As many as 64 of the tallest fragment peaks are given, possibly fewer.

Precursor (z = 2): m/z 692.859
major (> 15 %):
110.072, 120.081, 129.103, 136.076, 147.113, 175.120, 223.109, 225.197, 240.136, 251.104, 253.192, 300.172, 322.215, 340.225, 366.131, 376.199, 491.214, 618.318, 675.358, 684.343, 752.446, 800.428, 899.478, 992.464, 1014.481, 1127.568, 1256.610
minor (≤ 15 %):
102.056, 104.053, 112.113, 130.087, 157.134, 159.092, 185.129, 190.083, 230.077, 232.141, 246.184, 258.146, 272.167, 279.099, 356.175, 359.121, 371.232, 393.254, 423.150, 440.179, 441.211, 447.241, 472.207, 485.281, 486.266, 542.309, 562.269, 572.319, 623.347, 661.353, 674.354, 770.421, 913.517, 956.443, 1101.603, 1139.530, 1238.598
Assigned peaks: 102.056 Imm-E | 120.081 Imm-F | 129.103 y1-H2O | 130.087 y1-NH3 | 147.113 y1 | 240.136 b2-H2O | 246.184 y2 | 258.146 b2 | 371.232 b3 | 393.254 y3 | 486.266 b4 | 623.347 y5 | 684.343 parent-NH3 2+ | 770.421 y6 | 992.464 b8 | 1014.481 y8 | 1127.568 y9 | 1139.530 b9 | 1238.598 b10 | 1256.610 y10
Peptide call: KEIDEFTEFVK
Match probability: 99%
Intensity explained: 33% | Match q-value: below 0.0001 | Taxon: Nitratidesulfovibrio vulgaris | Observed mass: 1383.703 Da | Stretches of unproven order: T7-E8

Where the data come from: The study's record names Nitratidesulfovibrio vulgaris str. Hildenborough and Methanococcus maripaludis S2. Recorded for this sample: material: whole cells; medium: CCMA medium, anaerobic, 37 °C; time: stationary phase. Digestion protease: trypsin. Fragmentation by HCD; spectra measured on Orbitrap Exploris 480.